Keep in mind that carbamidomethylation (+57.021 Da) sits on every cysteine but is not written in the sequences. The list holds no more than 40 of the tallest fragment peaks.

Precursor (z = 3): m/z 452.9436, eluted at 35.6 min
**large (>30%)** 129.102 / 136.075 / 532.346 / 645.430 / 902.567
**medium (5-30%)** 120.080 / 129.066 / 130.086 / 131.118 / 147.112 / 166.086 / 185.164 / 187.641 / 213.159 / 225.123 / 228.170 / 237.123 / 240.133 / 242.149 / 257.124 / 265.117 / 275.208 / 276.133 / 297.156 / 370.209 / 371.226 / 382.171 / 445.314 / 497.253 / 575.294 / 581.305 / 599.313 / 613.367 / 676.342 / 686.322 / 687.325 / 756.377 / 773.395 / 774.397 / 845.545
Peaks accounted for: y1 +K 147.11, y2 +K 275.21, y4 +GI 445.31, y5 +S 532.35, y6 +I 645.43, y8 +SL 845.55, y9 +G 902.57, b2 +LQ 242.15, b7 599.31, y1-H2O 129.10, y1-NH3 130.09, y13-H2O²⁺ 613.37, b2-NH3 225.12, b7-H2O 581.31, internal GSLI 371.23
Best hit: LQGGVGSLISGIKK
Confidence: 0.99
Precursor mass error: -3.4 ppm | Explained intensity: 50% | Bonds covered: 9 of 13 | Protein: Protein SLY1 (SLY1, P22213) | Protein positions: 535-548

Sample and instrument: Sample from Saccharomyces cerevisiae. Sample details: method: Orbitrap Fusion Lumos, C-terminal FLAG tag dataset. Enzyme: trypsin.